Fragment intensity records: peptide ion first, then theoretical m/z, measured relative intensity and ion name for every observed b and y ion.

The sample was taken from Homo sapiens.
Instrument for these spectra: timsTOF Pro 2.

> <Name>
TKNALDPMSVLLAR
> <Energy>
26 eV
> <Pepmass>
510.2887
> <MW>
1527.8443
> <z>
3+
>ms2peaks
(359.2401 : 39) (y3)
(370.7005 : 26) (b7++)
(415.2299 : 31) (b4)
(443.7626 : 58) (y8++)
(472.3242 : 100) (y4)
(528.3140 : 46) (b5)
(529.2710 : 8) (b10++)
(571.3926 : 50) (y5)
(643.3409 : 52) (b6)
(658.4246 : 77) (y6)
(714.4056 : 6) (y13++)
(740.3937 : 27) (b7)
(789.4651 : 30) (y7)
(871.4342 : 37) (b8)
(886.5179 : 6) (y8)
(1001.5448 : 16) (y9)
(1057.5347 : 31) (b10)

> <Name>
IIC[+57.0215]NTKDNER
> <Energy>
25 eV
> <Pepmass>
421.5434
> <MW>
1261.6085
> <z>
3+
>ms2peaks
(304.1616 : 9) (y2)
(331.1668 : 11) (y5++)
(381.6907 : 19) (y6++)
(418.2045 : 63) (y3)
(423.2129 : 5) (b7++)
(438.7121 : 7) (y7++)
(518.7275 : 100) (y8++)
(533.2314 : 88) (y4)
(575.2695 : 30) (y9++)
(661.3264 : 34) (y5)
(762.3741 : 55) (y6)
(876.4170 : 64) (y7)
(1036.4476 : 3) (y8)

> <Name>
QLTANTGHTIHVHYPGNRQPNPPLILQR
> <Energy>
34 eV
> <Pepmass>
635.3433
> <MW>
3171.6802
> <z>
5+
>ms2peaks
(370.2449 : 34) (y6++)
(414.2347 : 97) (b4)
(416.2616 : 14) (y3)
(418.7713 : 50) (y7++)
(529.3456 : 71) (y4)
(739.4825 : 63) (y6)
(800.4575 : 64) (y14++)
(836.5353 : 56) (y7)
(881.9892 : 67) (y15++)
(921.4557 : 100) (b17++)
(950.5187 : 83) (y16++)
(1047.6310 : 14) (y9)

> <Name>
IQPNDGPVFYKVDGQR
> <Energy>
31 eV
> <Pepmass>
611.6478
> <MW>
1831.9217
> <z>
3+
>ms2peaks
(242.1499 : 79) (b2)
(351.6983 : 28) (y6++)
(360.1990 : 63) (y3)
(433.2299 : 66) (y7++)
(475.2260 : 50) (y4)
(506.7642 : 10) (y8++)
(556.2984 : 48) (y9++)
(568.2725 : 22) (b5)
(574.2944 : 11) (y5)
(604.8248 : 43) (y10++)
(633.3355 : 47) (y11++)
(690.8489 : 63) (y12++)
(702.3893 : 36) (y6)
(747.8704 : 34) (y13++)
(796.3968 : 100) (y14++)
(821.4152 : 19) (b8)
(865.4526 : 28) (y7)
(1012.5211 : 54) (y8)
(1208.6422 : 44) (y10)
(1265.6637 : 12) (y11)
(1380.6907 : 41) (y12)

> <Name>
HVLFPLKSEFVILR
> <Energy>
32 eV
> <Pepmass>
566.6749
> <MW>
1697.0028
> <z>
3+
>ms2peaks
(237.1346 : 52) (b2)
(401.2871 : 23) (y3)
(496.3004 : 100) (y8++)
(497.2871 : 75) (b4)
(500.3555 : 99) (y4)
(594.3398 : 66) (b5)
(601.3688 : 49) (y10++)
(647.4239 : 11) (y5)
(674.9030 : 11) (y11++)
(776.4665 : 40) (y6)
(863.4985 : 91) (y7)
(991.5935 : 23) (y8)
(1104.6776 : 23) (y9)
(1201.7303 : 25) (y10)

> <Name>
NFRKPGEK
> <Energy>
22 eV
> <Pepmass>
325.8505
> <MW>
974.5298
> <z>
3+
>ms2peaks
(333.1768 : 84) (y3)
(357.7165 : 59) (y6++)
(418.2197 : 18) (b3)
(430.2296 : 43) (y4)
(431.2507 : 54) (y7++)
(546.3147 : 100) (b4)
(558.3246 : 57) (y5)
(643.3674 : 28) (b5)

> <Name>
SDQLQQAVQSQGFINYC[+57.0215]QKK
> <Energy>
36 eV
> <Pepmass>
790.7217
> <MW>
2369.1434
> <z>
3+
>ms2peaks
(275.2078 : 51) (y2)
(331.1248 : 60) (b3)
(403.2664 : 13) (y3)
(444.2089 : 35) (b4)
(477.2473 : 47) (y7++)
(563.2970 : 64) (y4)
(572.2675 : 53) (b5)
(643.3215 : 63) (y10++)
(686.8375 : 28) (y11++)
(726.3604 : 81) (y5)
(800.4011 : 14) (y13++)
(835.9196 : 72) (y14++)
(840.4033 : 27) (y6)
(899.9489 : 27) (y15++)
(953.4873 : 60) (y7)
(963.9781 : 63) (y16++)
(1020.5202 : 72) (y17++)
(1100.5558 : 71) (y8)
(1112.5262 : 58) (b19++)
(1157.5771 : 100) (y9)
(1285.6357 : 79) (y10)
(1372.6678 : 64) (y11)
(1500.7263 : 35) (y12)

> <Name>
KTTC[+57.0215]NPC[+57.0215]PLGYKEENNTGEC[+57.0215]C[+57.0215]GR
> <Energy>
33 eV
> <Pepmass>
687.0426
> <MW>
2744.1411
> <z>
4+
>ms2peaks
(351.6656 : 100) (b6++)
(392.1711 : 29) (y3)
(431.6809 : 42) (b7++)
(552.2017 : 70) (y4)
(565.2601 : 51) (b10++)
(605.2712 : 31) (b5)
(681.2443 : 46) (y5)
(702.3239 : 14) (b6)
(727.2933 : 77) (y12++)
(738.2657 : 14) (y6)
(837.3358 : 41) (y14++)
(862.3546 : 65) (b7)
(893.8778 : 60) (y15++)
(942.4042 : 59) (y16++)
(953.3564 : 53) (y8)
(1196.4419 : 24) (y10)
(1292.5762 : 35) (b11)
(1325.4845 : 35) (y11)
(1616.6428 : 13) (y13)